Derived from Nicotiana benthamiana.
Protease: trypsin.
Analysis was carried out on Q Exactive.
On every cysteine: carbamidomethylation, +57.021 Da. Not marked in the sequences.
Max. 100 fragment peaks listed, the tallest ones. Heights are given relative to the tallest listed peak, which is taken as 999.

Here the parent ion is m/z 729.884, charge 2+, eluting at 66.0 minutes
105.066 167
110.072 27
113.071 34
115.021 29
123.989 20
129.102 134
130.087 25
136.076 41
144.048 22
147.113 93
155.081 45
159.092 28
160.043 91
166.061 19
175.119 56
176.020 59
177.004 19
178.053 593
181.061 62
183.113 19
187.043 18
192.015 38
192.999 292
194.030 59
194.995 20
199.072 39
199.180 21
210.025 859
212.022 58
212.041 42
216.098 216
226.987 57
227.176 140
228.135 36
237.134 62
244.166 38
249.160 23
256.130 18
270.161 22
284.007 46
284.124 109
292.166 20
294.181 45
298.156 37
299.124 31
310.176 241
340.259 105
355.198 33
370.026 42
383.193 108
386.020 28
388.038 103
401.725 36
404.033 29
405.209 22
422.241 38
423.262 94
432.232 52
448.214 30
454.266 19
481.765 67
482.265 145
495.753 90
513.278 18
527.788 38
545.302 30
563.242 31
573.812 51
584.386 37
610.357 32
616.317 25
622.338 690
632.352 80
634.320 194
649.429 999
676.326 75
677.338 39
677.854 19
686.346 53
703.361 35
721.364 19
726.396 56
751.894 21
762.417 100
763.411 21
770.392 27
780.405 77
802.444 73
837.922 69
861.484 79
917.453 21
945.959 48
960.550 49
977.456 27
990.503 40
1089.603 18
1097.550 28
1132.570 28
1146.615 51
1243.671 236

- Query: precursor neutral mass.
  1457.753 Da; that is (m/z − 1.00728) times 2.

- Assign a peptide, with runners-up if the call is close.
  SQPGEVVKPDQFK, probability 0.99

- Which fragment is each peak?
  y1-H2O 129.10, y1-NH3 130.09, y1 147.11, b2-NH3 199.07, b2 216.10, internal-PGE 284.12, y2 294.18, internal-PGEV 383.19, y3-NH3 405.21, y3 422.24, internal-PGEVV 482.27, y9^2 545.30, y10^2 573.81, internal-PGEVVK 610.36, y11^2 622.34, y5 634.32, y12-NH3^2 677.85, precursor-NH3^2 721.36, y6 762.42, y7 861.48, y8 960.55, y9 1089.60, y10 1146.62, y11 1243.67

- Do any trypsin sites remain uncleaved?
  Count: 0.

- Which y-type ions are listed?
  y1, y2, y3, y5, y6, y7, y8, y9, y10 and y11.

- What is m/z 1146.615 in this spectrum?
  m/z 1146.615: y10, the last 10 residues (GEVVKPDQFK), charge 1+.